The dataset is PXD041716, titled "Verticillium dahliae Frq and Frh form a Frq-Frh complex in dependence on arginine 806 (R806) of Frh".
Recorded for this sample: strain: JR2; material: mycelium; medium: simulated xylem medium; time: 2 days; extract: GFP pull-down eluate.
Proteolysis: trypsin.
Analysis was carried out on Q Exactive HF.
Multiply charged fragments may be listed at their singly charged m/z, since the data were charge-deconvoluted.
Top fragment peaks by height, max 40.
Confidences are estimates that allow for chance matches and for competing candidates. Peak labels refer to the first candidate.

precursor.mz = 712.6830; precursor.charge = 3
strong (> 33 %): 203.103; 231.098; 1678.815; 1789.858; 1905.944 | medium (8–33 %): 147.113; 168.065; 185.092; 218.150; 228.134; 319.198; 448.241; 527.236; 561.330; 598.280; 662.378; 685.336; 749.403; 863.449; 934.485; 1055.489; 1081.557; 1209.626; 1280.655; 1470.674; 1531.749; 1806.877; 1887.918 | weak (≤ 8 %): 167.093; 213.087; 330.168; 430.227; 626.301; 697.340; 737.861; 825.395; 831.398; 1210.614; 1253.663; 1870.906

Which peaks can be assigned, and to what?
{"147.113": "y1 +K", "218.150": "y2 +A", "319.198": "y3 +T", "448.241": "y4 +E", "561.330": "y5 +L", "662.378": "y6 +T", "749.403": "y7 +S", "863.449": "y8 +N", "934.485": "y9 +A", "1081.557": "y10 +F", "1209.626": "y12 +GA", "1280.655": "y13 +A", "737.861": "y14++ +H[Carbamidomethyl]", "1531.749": "y15 +G", "1678.815": "y16 +F", "1806.877": "y17 +Q", "1905.944": "y18 +V", "231.098": "b2 +TE", "330.168": "b3 +V", "1055.489": "b10", "430.227": "y4-H2O", "831.398": "y16-NH3++", "1789.858": "y17-NH3", "1887.918": "y18-H2O", "213.087": "b2-H2O", "203.103": "a2", "228.134": "VQ internal", "527.236": "QFGH[Carbamidomethyl] internal"}

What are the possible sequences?
TEVQFGH[Carbamidomethyl]AGAFANSTLETAK - 0.90

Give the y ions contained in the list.
y1, y2, y3, y4, y5, y6, y7, y8, y9, y10, y12, y13, y14, y15, y16, y17 and y18.

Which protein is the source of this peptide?
ATP citrate synthase (BJF96_g365, A0A2J8D2Y1), residues 296 to 315.